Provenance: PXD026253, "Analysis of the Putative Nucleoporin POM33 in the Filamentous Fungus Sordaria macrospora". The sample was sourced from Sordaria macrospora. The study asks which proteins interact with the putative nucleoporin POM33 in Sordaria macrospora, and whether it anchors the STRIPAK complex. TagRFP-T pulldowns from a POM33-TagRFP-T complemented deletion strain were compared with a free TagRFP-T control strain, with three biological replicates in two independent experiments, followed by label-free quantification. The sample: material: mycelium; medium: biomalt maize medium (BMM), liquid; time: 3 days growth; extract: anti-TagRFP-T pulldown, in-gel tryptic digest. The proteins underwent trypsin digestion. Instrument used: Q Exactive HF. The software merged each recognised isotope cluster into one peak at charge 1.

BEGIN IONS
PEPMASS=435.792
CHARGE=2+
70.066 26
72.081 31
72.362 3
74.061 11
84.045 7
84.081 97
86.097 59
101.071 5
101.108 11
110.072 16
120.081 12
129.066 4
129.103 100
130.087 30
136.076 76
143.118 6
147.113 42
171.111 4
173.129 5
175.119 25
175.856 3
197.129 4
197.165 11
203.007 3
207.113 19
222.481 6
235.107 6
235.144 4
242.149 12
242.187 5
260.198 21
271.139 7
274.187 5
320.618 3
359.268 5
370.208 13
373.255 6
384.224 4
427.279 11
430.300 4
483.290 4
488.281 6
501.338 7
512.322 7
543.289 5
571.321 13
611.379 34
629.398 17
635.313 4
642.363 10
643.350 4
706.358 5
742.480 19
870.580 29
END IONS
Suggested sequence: KLQAAVLK (0.99)
Elemental formula: C40H75N11O10; Monoisotopic mass: 869.5698 Da; Share of listed intensity explained: 65%; Backbone bonds with an ion: 7 of 7; Measured neutral mass: 869.569 Da; Residues the ladder does not order: none
Assigned peaks: y1-H2O (129.103), immonium K-NH3 (84.081), immonium L/I (86.097), y1 (147.113), b6 (611.379), immonium V (72.081), y1-NH3 (130.087), precursor (870.580), y2 (260.198), y7 (742.480), y6 (629.398), int QAAV (370.208), int AAV (242.149), precursor-NH3²⁺ (427.279), a1 (101.108), y5 (501.338), b5 (512.322), immonium Q-NH3 (84.045), int QAA (271.139), immonium Q (101.071), b2 (242.187), y3 (359.268), y4 (430.300), int LQAA (384.224)